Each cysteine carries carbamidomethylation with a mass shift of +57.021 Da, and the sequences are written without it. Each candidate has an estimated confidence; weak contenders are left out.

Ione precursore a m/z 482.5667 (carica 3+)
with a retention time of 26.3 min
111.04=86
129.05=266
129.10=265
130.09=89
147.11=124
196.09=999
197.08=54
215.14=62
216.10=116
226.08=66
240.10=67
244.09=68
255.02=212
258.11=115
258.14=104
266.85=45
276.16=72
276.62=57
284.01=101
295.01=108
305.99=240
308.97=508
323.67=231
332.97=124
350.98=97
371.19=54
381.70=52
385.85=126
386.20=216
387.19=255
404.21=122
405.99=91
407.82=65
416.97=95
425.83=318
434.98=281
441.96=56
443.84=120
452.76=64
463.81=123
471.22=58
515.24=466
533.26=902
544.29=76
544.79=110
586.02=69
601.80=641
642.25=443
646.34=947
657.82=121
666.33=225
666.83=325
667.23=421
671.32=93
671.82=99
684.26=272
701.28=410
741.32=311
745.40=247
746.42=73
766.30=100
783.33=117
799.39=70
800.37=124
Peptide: NEDRGEVLEQEK 99%
Formula: C58H96N18O25; Calculated mass: 1444.6794 Da; Mass error: -0.8 ppm; Explained intensity: 52%; From protein: Polycomb group RING finger protein 2 (PCGF2, P35227); Species: Homo sapiens; Stretches of unproven order: R4-E6
Peaks accounted for: y1-H2O = 129.10; y1-NH3 = 130.09; y1 = 147.11; a2 = 216.10; b2-H2O = 226.08; internal EQ-H2O = 240.10; b2 = 244.09; internal EQ = 258.11; y2-H2O = 258.14; y2 = 276.16; y5 2+ = 323.67; internal LEQ = 371.19; y3-H2O = 386.20; y3-NH3 = 387.19; y3 = 404.21; y4-H2O = 515.24; y4 = 533.26; y9 2+ = 544.29; y10 2+ = 601.80; y5 = 646.34; y11-NH3 2+ = 657.82; y11 2+ = 666.33; y11 2+ isotope = 666.83; b6-NH3 = 684.26; b6 = 701.28; y6 = 745.40; b7-NH3 = 783.33

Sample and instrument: Sample from Homo sapiens. Fragmentation type: HCD.